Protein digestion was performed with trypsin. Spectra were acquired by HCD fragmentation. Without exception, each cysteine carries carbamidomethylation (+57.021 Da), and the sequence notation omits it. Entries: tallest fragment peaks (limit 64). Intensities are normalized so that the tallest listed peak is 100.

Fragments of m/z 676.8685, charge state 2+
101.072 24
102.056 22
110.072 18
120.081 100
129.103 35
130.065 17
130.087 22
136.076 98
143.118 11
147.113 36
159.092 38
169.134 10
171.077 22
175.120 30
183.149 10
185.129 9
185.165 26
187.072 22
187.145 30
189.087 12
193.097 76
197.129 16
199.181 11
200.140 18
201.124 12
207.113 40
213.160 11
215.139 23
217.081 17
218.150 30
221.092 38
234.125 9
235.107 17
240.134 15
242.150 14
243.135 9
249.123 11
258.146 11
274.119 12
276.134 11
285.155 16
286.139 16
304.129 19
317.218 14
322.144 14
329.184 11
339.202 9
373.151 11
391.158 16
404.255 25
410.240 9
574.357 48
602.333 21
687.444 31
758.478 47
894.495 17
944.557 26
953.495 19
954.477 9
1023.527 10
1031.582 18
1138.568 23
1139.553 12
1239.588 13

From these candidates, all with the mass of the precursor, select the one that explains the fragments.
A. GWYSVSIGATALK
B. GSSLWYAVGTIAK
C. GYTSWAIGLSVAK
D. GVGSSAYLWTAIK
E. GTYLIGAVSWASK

C

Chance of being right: 0.99
Marked peaks:
y(1)-H2O 129.103
y(1)-NH3 130.087
immonium Y 136.076
y(1) 147.113
immonium W 159.092
int(TS-H2O) 171.077
int(AI) 185.129
int(TS) 189.087
a(2) 193.097
y(2)-H2O 200.140
y(2)-NH3 201.124
y(2) 218.150
b(2) 221.092
int(GLS-H2O) 240.134
int(AIG) 242.150
int(GLS) 258.146
int(SW) 274.119
b(3)-H2O 304.129
y(3) 317.218
b(3) 322.144
b(4)-H2O 391.158
y(4) 404.255
y(6) 574.357
y(7) 687.444
y(8) 758.478
y(9) 944.557
y(10) 1031.582